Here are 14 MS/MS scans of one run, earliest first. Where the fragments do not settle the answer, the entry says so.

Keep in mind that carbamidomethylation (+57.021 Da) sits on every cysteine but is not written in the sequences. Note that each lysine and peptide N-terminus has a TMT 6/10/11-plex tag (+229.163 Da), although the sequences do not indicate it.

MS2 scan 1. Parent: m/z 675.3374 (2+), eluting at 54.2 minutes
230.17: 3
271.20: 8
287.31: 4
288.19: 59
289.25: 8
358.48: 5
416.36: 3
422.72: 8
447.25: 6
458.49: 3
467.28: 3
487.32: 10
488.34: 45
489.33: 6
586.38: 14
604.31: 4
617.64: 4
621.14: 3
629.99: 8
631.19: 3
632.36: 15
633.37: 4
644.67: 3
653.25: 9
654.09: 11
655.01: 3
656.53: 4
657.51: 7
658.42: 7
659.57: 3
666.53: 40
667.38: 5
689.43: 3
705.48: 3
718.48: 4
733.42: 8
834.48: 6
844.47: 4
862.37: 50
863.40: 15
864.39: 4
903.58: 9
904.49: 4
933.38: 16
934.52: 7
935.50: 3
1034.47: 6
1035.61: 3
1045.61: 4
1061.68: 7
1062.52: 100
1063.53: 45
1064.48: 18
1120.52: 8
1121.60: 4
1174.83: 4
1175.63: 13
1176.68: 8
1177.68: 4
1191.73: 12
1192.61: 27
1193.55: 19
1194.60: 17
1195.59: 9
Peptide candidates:
* GCGQTEAEIR	99%
Share of listed intensity explained: 66%
Cleavages seen: 8 of 9
Peak assignments:
271.20,y2-NH3
287.31,b1
288.19,y2
447.25,b2
488.34,y4
489.33,y4 iso1
604.31,a4
632.36,b4
633.37,b4 iso1
666.53,prec-H2O++
705.48,a5
718.48,y6
733.42,b5
834.48,a6
844.47,b6-H2O
862.37,b6
863.40,b6 iso1
903.58,y8
904.49,y8 iso1
933.38,b7
934.52,b7 iso1
1062.52,b8
1063.53,y9
1064.48,y9 iso1
1175.63,b9
1176.68,b9 iso1

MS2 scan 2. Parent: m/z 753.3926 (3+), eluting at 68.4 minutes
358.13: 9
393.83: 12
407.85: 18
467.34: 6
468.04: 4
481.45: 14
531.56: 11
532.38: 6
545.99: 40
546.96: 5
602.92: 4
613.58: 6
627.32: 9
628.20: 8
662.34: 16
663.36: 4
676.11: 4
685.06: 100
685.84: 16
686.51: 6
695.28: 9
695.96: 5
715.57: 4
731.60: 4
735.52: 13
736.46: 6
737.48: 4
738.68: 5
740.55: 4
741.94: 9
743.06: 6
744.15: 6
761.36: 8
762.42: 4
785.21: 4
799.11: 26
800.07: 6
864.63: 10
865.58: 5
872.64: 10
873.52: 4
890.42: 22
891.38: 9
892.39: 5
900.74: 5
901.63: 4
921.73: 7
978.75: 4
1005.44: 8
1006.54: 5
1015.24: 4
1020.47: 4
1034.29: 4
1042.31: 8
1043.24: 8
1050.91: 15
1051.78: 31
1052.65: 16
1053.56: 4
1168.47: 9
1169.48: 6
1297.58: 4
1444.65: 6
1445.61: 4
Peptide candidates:
* KQVFEYDEVMNNQR	99%
Share of listed intensity explained: 55%
Cleavages seen: 11 of 13
Protein match: Protein translocase subunit SecA (secA, Q55357)
Species: Synechococcus elongatus
Peak assignments:
358.13,b2++
407.85,b3++
481.45,b4++
545.99,b5++
627.32,b6++
662.34,y5
663.36,y5 iso1
685.06,b7++
715.57,b2
740.55,b8-H2O++
761.36,y6
762.42,y6 iso1
799.11,b9++
864.63,b10++
890.42,y7
891.38,y7 iso1
921.73,b11++
978.75,b12++
1005.44,y8
1006.54,y8 iso1
1168.47,y9
1169.48,y9 iso1
1297.58,y10
1444.65,y11
1445.61,y11 iso1

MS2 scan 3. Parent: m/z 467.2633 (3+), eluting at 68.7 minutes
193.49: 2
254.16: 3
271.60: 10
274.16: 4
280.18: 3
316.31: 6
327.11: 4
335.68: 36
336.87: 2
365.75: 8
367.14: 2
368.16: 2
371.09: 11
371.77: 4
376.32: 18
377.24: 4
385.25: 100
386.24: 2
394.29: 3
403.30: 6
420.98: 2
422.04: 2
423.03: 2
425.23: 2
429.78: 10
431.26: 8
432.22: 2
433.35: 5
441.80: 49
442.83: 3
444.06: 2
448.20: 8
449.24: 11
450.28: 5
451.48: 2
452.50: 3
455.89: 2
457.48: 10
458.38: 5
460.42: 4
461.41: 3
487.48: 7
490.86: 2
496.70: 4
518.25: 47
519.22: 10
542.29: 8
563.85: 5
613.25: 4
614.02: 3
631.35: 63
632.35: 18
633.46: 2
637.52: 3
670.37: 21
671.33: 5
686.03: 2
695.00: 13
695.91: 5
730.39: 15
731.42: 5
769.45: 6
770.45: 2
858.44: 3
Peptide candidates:
* SPQQVLDEVR	99%
Share of listed intensity explained: 72%
Cleavages seen: 6 of 9
Protein match: Ribulose bisphosphate carboxylase small subunit (cbbS, Q31NB2)
Species: Synechococcus elongatus
Peak assignments:
271.60,b3++
274.16,y2
316.31,y5++
335.68,b4++
365.75,y6++
376.32,b5-H2O++
385.25,b5++
403.30,y3
429.78,y7++
441.80,b6++
518.25,y4
519.22,y4 iso1
563.85,b8++
631.35,y5
632.35,y5 iso1
670.37,b4
671.33,b4 iso1
730.39,y6
731.42,y6 iso1
769.45,b5
770.45,b5 iso1
858.44,y7

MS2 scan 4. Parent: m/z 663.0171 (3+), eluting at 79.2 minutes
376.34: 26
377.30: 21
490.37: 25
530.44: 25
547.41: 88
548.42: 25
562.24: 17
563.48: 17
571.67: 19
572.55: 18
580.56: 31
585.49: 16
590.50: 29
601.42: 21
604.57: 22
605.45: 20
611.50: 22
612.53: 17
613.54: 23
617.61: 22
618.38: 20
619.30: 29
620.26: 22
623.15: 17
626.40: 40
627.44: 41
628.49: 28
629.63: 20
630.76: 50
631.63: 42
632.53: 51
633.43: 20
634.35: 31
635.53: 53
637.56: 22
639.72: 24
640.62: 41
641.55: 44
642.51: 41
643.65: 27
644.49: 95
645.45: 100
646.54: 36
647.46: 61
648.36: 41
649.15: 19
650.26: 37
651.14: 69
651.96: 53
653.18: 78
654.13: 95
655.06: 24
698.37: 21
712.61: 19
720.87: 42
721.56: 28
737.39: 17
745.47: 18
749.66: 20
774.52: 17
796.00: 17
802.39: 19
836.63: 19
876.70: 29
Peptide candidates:
* GGVFM(+15.99)VDDNFIGNK	90%
Share of listed intensity explained: 11%
Cleavages seen: 4 of 13
Protein match: Elongator protein 3/MiaB/NifB (Synpcc7942_1621, Q31MR8)
Species: Synechococcus elongatus
Peak assignments:
376.34,y1
490.37,y2
547.41,y3
548.42,y3 iso1
720.87,b11++
737.39,b5
749.66,b12++

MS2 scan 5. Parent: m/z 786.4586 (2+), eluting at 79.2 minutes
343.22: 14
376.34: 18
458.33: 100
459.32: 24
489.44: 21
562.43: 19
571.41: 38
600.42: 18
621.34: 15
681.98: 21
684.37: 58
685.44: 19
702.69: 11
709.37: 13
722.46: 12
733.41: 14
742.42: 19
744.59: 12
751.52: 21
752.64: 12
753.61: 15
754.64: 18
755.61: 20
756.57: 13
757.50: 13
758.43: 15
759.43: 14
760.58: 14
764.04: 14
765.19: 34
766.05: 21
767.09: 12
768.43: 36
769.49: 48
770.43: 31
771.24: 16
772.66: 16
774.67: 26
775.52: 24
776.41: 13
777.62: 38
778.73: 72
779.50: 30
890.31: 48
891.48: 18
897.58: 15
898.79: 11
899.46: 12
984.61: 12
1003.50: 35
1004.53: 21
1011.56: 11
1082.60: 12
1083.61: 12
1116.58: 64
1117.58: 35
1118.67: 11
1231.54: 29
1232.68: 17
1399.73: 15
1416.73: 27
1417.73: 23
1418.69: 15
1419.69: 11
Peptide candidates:
* FESEVYVLK	90%
Share of listed intensity explained: 12%
Cleavages seen: 5 of 8
Protein match: Elongation factor Tu (tuf, P33171)
Species: Synechococcus elongatus
Peak assignments:
376.34,y1
489.44,y2
571.41,y3-NH3
722.46,b4
751.52,y4
752.64,y4 iso1
777.62,prec-H2O++
984.61,b6

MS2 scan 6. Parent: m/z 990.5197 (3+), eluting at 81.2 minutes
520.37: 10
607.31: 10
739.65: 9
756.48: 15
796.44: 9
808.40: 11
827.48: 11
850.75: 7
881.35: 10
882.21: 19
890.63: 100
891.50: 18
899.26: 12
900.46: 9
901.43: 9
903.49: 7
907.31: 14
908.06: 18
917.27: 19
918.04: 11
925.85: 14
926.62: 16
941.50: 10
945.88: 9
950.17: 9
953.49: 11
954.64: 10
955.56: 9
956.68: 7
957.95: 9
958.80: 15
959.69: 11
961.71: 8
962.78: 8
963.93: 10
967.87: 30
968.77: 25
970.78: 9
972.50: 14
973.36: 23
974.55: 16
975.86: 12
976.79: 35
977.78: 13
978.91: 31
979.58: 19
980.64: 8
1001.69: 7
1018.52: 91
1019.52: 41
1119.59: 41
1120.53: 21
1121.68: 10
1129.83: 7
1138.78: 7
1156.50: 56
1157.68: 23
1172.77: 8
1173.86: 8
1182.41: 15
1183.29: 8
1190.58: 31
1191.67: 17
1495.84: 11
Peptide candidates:
* AQDVIANGGTPEIGNLATPINSSPFTR	90%
Share of listed intensity explained: 52%
Cleavages seen: 13 of 26
Protein match: Photosystem I reaction center subunit XI (psaL, P95822)
Species: Synechococcus elongatus
Peak assignments:
520.37,y4
607.31,y5
756.48,b5
808.40,y7
827.48,b6
890.63,b16++
903.49,y8-H2O
941.50,b7
957.95,y18++
976.79,b18++
1018.52,y9
1019.52,y9 iso1
1119.59,y10
1120.53,y10 iso1
1129.83,b21-H2O++
1138.78,b21++
1156.50,b10
1157.68,b10 iso1
1182.41,b22++
1190.58,y11
1191.67,y11 iso1
1495.84,b13

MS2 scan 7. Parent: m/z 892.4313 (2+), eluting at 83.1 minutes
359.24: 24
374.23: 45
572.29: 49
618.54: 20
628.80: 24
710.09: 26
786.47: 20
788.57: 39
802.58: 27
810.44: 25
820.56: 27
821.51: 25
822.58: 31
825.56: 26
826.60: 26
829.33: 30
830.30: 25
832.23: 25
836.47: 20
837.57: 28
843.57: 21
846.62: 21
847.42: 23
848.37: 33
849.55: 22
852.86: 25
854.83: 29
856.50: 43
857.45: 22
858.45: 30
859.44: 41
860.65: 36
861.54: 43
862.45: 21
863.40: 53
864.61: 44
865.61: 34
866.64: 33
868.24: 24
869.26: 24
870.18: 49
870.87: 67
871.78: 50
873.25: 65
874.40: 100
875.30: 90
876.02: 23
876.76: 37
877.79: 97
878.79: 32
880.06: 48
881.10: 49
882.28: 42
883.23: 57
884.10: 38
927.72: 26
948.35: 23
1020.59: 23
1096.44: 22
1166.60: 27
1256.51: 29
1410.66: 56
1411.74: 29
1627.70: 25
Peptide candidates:
* EMQGLCSLFDQAR	90%
Share of listed intensity explained: 15%
Cleavages seen: 5 of 12
Peak assignments:
359.24,b1
374.23,y3
618.54,b3
788.57,b5
836.47,y7
883.23,prec-H2O++
948.35,b6
1166.60,y10
1410.66,b10
1411.74,b10 iso1

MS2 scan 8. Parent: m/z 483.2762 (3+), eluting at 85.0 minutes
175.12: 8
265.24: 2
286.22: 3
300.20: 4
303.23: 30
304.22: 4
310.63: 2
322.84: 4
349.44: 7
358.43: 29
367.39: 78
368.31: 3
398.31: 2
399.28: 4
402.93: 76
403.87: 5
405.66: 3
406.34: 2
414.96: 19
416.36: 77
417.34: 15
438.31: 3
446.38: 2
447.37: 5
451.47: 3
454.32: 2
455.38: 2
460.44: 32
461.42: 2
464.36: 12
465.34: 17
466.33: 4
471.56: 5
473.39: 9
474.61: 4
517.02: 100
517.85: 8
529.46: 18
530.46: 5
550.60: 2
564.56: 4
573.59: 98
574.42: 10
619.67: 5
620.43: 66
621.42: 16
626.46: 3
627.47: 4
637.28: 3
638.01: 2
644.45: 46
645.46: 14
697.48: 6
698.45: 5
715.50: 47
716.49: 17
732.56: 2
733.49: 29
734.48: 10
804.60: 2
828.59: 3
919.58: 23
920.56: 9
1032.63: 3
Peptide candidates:
* GDAFIADLIQR	99%
Share of listed intensity explained: 87%
Cleavages seen: 8 of 10
Protein match: GTPase Era (era, Q31RX7)
Species: Synechococcus elongatus
Peak assignments:
175.12,y1
286.22,y2-NH3
303.23,y2
322.84,y5++
358.43,y6++ or b5-H2O++
367.39,b5++
398.31,y3-H2O
399.28,y3-NH3
402.93,b6++
414.96,y7++
416.36,y3
417.34,y3 iso1
460.44,b7++
473.39,b3
517.02,b8++
529.46,y4
530.46,y4 iso1
573.59,b9++
620.43,b4
621.42,b4 iso1
626.46,y5-H2O
627.47,y5-NH3
644.45,y5
645.46,y5 iso1
697.48,y6-H2O
715.50,y6
716.49,y6 iso1
733.49,b5
734.48,b5 iso1
804.60,b6
828.59,y7
919.58,b7
920.56,b7 iso1
1032.63,b8

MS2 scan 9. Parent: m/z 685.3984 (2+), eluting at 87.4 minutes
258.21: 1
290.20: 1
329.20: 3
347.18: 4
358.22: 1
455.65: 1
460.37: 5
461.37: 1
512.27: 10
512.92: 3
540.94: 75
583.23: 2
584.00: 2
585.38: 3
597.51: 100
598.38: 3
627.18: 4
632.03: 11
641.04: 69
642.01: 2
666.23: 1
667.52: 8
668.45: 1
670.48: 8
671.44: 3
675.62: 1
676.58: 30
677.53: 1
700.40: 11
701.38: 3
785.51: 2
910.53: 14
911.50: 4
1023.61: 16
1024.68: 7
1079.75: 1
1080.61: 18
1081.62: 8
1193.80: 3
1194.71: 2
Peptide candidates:
* QGGLDPLLGLSA	99%
Share of listed intensity explained: 33%
Cleavages seen: 7 of 11
Protein match: Glutaredoxin (Synpcc7942_2323, Q31KR6)
Species: Synechococcus elongatus
Peak assignments:
290.20,y3
329.20,y4-H2O
347.18,y4
358.22,b1
460.37,y5
461.37,y5 iso1
585.38,b4
670.48,y7
671.44,y7 iso1
676.58,prec-H2O++
700.40,b5
701.38,b5 iso1
910.53,b7
911.50,b7 iso1
1023.61,b8
1024.68,b8 iso1
1080.61,b9
1081.62,b9 iso1
1193.80,b10
1194.71,b10 iso1

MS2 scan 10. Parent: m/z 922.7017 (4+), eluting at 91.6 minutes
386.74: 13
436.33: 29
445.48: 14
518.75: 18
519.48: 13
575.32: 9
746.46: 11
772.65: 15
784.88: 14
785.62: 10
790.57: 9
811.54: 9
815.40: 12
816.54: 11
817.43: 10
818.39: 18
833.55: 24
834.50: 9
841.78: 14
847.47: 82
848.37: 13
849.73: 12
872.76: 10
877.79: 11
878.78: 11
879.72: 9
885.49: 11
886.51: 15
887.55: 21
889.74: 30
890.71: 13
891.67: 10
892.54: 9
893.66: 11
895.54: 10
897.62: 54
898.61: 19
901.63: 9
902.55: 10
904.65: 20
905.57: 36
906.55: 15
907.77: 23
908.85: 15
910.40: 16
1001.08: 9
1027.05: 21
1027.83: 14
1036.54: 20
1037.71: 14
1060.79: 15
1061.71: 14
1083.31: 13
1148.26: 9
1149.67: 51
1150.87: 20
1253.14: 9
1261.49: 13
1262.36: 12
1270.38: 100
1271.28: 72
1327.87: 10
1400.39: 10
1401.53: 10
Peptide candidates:
* LAGFATVFLPFNQGSDPGAPDCGAGNPVSSASGHR	60%
* something unlisted	40%
Peak assignments:
790.57,b6
847.47,y26+++
889.74,b7
890.71,b7 iso1
897.62,y9 or y19++
1027.05,y22++
1036.54,b8
1037.71,b8 iso1
1060.79,b19++
1148.26,y24++
1149.67,b9
1150.87,b9 iso1
1270.38,y26++
1400.39,y28++

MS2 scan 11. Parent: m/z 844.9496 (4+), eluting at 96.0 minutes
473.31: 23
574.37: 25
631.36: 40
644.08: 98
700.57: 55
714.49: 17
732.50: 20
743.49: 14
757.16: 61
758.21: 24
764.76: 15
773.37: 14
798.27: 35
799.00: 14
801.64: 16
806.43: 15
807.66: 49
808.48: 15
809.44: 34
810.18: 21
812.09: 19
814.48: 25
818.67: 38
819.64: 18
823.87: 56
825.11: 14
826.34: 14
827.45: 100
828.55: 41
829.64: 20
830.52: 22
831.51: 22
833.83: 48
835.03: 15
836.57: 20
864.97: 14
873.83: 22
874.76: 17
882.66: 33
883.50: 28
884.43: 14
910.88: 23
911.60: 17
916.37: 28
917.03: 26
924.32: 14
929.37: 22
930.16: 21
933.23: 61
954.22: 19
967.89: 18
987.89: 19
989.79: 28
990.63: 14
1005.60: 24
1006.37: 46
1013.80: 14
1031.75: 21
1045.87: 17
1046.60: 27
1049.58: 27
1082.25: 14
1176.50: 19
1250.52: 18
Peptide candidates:
* VLEGDASVSQALITQPFDHIFFTGGTAIGR	90%
Share of listed intensity explained: 18%
Cleavages seen: 11 of 29
Peak assignments:
574.37,y6
631.36,y7
732.50,y8
743.49,b5
814.48,b6
818.67,y15++
826.34,y23+++
882.66,y16++
933.23,y17++
989.79,y18++
1176.50,b20++

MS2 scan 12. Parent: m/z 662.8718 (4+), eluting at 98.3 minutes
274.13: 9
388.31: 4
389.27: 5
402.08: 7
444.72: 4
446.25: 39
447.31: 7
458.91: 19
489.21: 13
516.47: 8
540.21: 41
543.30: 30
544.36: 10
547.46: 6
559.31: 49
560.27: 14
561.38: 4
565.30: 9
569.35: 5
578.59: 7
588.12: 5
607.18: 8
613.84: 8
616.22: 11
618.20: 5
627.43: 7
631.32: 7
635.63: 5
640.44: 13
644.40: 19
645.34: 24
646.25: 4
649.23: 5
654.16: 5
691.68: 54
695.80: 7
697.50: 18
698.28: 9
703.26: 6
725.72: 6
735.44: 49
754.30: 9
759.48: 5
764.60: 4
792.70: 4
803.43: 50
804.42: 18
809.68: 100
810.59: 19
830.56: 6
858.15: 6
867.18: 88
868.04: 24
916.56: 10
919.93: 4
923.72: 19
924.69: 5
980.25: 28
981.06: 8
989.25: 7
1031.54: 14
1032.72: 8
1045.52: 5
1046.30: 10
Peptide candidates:
* LAEPYIDPAAQVHAIASIIGDVR	99%
Share of listed intensity explained: 59%
Cleavages seen: 12 of 22
Peak assignments:
274.13,y2
389.27,y3
446.25,y4
447.31,y4 iso1
458.91,b6++
540.21,y16+++
543.30,b3
544.36,b3 iso1
559.31,y5
560.27,y5 iso1
616.22,y18+++
640.44,b4
759.48,y7
803.43,b5
804.42,b5 iso1
809.68,y16++
830.56,y8
867.18,y17++
916.56,b6
923.72,y18++
980.25,b17-H2O++
989.25,b17++
1031.54,b7
1032.72,b7 iso1
1045.52,b18++

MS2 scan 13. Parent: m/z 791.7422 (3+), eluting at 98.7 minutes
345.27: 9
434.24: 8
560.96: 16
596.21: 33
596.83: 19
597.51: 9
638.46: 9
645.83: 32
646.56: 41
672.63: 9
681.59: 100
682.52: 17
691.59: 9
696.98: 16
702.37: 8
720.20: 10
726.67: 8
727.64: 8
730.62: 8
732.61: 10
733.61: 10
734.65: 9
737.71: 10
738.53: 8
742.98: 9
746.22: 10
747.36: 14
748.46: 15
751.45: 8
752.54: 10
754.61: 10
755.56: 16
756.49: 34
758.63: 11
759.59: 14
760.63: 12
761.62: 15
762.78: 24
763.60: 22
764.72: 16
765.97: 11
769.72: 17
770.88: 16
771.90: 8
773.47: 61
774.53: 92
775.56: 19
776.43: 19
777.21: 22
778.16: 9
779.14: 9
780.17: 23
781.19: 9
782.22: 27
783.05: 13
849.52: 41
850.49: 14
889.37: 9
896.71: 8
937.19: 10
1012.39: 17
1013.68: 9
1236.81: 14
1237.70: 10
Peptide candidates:
* WTDLDFLAVAYGPGGFTGTR	60%
* something unlisted	40%
Peak assignments:
434.24,y4
638.46,y6
645.83,b9++
681.59,b10++
849.52,y9
850.49,y9 iso1
1012.39,y10

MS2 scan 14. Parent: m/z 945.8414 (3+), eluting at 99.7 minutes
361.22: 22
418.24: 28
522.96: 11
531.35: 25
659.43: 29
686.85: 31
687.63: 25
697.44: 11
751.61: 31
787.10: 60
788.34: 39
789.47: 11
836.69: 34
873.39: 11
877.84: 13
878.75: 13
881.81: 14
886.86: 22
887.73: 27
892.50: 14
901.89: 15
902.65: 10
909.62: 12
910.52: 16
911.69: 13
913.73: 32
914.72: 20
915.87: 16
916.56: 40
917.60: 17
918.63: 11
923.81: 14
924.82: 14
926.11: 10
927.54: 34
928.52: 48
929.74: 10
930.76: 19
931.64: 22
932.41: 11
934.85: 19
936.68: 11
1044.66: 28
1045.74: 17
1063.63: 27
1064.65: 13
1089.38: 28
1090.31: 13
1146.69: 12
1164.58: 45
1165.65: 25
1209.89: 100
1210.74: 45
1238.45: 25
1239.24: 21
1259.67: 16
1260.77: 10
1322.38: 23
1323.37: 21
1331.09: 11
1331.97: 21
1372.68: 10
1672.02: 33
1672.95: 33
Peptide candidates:
* QPLESFLSQLEAVTFQEQLGSVR	99%
Share of listed intensity explained: 53%
Cleavages seen: 14 of 22
Peak assignments:
361.22,y3
418.24,y4
522.96,b7++
531.35,y5
659.43,y6
697.44,b4
751.61,b11++
787.10,b12++
836.69,b13++
916.56,y8
917.60,y8 iso1
931.64,b6
1044.66,b7
1045.74,b7 iso1
1063.63,y9
1064.65,y9 iso1
1089.38,b17++
1146.69,y10-H2O
1164.58,y10
1165.65,y10 iso1
1209.89,b19++
1238.45,b20++
1259.67,b9
1260.77,b9 iso1
1322.38,b22-H2O++
1372.68,b10
1672.02,b13
1672.95,b13 iso1

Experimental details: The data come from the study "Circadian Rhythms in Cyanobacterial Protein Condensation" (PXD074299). Organism of origin: Synechococcus elongatus PCC 7942 = FACHB-805. The study asks how the circadian clock controls glycogen metabolism in the cyanobacterium Synechococcus elongatus PCC 7942, focusing on rhythmic condensation of glycogen synthase GlgA. Cells collected at dawn and dusk were separated into insoluble pellet and soluble supernatant fractions, and their proteomes were compared by TMT-labelled quantitative proteomics. Recorded for this sample: strain: PCC 7942; time: dawn; extract: insoluble pellet fraction. Enzyme: trypsin. Instrument used: Orbitrap Fusion Lumos. Fragmentation used: CID. The fragment scans are low resolution (about ±0.5 m/z).